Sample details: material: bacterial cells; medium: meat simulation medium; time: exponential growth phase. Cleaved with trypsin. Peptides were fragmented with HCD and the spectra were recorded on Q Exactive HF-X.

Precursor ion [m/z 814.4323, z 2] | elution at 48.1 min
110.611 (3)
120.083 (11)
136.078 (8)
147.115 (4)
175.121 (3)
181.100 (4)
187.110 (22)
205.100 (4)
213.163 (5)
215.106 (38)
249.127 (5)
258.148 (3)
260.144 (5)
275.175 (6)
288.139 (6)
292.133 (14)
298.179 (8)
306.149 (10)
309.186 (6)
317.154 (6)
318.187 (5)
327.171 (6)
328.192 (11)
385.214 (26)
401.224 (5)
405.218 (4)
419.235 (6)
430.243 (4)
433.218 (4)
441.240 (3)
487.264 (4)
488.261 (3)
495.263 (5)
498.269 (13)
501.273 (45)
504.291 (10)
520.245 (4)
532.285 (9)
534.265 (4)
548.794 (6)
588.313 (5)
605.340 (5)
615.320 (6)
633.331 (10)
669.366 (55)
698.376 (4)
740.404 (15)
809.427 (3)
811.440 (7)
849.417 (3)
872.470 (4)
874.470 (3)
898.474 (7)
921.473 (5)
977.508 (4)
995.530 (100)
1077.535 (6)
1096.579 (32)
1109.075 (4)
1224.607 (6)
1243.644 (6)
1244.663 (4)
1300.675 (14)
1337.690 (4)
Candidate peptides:
1. DVLGFTPSAAPAPEQK 99%
Mods: none | Molecular formula: C73H114N18O24 | Intensity explained: 79% | Backbone bonds with an ion: 12 of 15 | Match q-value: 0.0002 | Protein: Dihydrolipoamide acetyltransferase component of pyruvate dehydrogenase complex (CNY62_01960, A0A1D2L7B2) | Residues: 157-172 | Taxon: Brochothrix thermosphacta | Neutral mass: 1626.850 Da | Residues whose order the peaks leave open: D1-V2, P11-A12, P13-E14
Identified fragments: immonium F at 120.083, y1 at 147.115, a2 at 187.110, int GF at 205.100, int VL at 213.163, b2 at 215.106, int FT at 249.127, y2-NH3 at 258.148, y2 at 275.175, int GFT-H2O at 288.139, int GFT at 306.149, int LGF at 318.187, int PSAA at 327.171, b3 at 328.192, b4 at 385.214, int LGFT at 419.235, int FTPS at 433.218, int PSAAPA at 495.263, y10++ at 498.269, y4 at 501.273, a5 at 504.291, b5 at 532.285, y11++ at 548.794, a6 at 605.340, b6-H2O at 615.320, b6 at 633.331, y6 at 669.366, y14-H2O++ at 698.376, y7 at 740.404, y8 at 811.440, y9 at 898.474, y10 at 995.530, y11 at 1096.579, y12 at 1243.644, y13 at 1300.675